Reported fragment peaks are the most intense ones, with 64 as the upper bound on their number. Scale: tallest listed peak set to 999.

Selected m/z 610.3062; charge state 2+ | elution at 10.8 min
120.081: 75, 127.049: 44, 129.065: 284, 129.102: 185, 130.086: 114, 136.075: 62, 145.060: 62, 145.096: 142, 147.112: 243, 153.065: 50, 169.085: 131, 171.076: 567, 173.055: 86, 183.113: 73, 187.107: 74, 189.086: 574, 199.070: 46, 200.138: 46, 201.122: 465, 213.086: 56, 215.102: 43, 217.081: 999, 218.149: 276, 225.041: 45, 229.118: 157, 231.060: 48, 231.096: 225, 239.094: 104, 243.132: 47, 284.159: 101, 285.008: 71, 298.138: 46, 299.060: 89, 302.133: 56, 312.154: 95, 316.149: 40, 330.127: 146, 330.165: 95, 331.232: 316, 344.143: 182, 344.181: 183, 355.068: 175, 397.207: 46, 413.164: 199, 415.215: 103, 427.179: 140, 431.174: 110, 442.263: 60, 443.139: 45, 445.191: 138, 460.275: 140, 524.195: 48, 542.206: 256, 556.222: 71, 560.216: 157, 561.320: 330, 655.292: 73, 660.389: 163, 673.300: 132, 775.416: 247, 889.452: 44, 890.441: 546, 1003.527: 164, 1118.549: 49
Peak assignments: 147.112: y1 +K, 218.149: y2 +A, 331.232: y3 +L, 460.275: y4 +Q[+0.9840], 561.320: y5 +T, 660.389: y6 +V, 775.416: y7 +D, 890.441: y8 +D, 1003.527: y9 +I, 1118.549: y10 +D, 217.081: b2 +TD, 330.165: b3 +I, 445.191: b4 +D, 560.216: b5 +D, 129.102: y1-H2O, 130.086: y1-NH3, 200.138: y2-H2O, 201.122: y2-NH3, 442.263: y4-H2O, 199.070: b2-H2O, 312.154: b3-H2O, 427.179: b4-H2O, 542.206: b5-H2O, 189.086: a2, 187.107: internal DV-CO, 213.086: internal TQ[+0.9840]-H2O, 215.102: internal DV, 229.118: internal DI, 231.060: internal DD, 231.096: internal TQ[+0.9840], 243.132: internal Q[+0.9840]L, 298.138: internal DVT-H2O, 316.149: internal DVT, 330.127: internal DDV, 344.143: internal DID, 344.181: internal TQ[+0.9840]L, 415.215: internal TQ[+0.9840]LA, 431.174: internal DDVT
Assignment: TDIDDVTQ[+0.9840]LAK
Est. probability: 99%
Modifications: deamidation on Q8
Elemental formula: C51H86N12O22
Monoisotopic mass: 1218.5980 Da
Error: -0.1 ppm
Residues the ladder does not order: none

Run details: Protein cleavage by trypsin. MS/MS on Q Exactive HF, fragmentation by HCD.